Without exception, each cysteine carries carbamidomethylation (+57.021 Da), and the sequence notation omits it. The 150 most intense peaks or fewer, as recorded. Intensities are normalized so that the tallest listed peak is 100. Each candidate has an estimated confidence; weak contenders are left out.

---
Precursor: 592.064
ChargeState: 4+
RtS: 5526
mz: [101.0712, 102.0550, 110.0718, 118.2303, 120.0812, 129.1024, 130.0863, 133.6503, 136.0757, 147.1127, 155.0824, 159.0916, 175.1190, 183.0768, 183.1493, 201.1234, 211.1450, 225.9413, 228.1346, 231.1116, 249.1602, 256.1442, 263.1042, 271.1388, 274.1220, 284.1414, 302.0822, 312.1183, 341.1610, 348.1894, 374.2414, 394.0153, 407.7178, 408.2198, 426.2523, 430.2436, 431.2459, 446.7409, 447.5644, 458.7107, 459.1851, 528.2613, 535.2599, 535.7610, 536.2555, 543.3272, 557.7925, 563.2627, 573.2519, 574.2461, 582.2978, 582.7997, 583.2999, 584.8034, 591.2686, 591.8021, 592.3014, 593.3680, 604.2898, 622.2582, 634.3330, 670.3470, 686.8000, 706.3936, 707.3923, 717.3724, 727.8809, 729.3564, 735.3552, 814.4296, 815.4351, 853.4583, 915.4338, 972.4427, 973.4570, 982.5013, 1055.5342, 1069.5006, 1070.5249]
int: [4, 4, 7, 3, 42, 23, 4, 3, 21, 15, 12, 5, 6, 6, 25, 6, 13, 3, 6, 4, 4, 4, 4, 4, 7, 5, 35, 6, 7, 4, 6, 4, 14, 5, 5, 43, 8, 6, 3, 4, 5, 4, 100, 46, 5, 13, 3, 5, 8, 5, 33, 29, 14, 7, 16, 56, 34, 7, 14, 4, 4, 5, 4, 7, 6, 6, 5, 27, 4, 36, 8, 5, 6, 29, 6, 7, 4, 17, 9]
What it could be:
  GKEHVEVEFIVGNIPIDDGIGK | good, 90%
Modified residues: none | Monoisotopic mass: 2364.2325 Da | Matched intensity: 21% | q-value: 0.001 | Measured neutral mass: 2364.227 Da | Residues the ladder does not order: G1-F9, G12-I14, G19-G21
Fragment matches:
147.1127 → y1
374.2414 → y4
604.2898 → y6
717.3724 → y7
814.4296 → y8
407.7178 → y8 2+
1055.5342 → b9
528.2613 → b9 2+
584.8034 → b10 2+
634.3330 → b11 2+
129.1024 → y1-H2O
130.0863 → y1-NH3
228.1346 → internal GIG
271.1388 → internal VGN
102.0550 → E immonium
110.0718 → H immonium
120.0812 → F immonium
408.2198 → y8 2+ isotope
815.4351 → y8 isotope
Probable co-eluting peptide: QAEFYLPWK, charge 2, m/z 591.30; its peaks: y3 430.2436, y4 543.3272, y5 706.3936, y6 853.4583, y7 982.5013

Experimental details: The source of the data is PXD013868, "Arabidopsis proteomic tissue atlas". The sample derives from Arabidopsis thaliana. Sample conditions: strain: Columbia-0; genotype: wild type. Peptides were produced with trypsin as the protease. MS instrument: Q Exactive HF | fragmentation: HCD.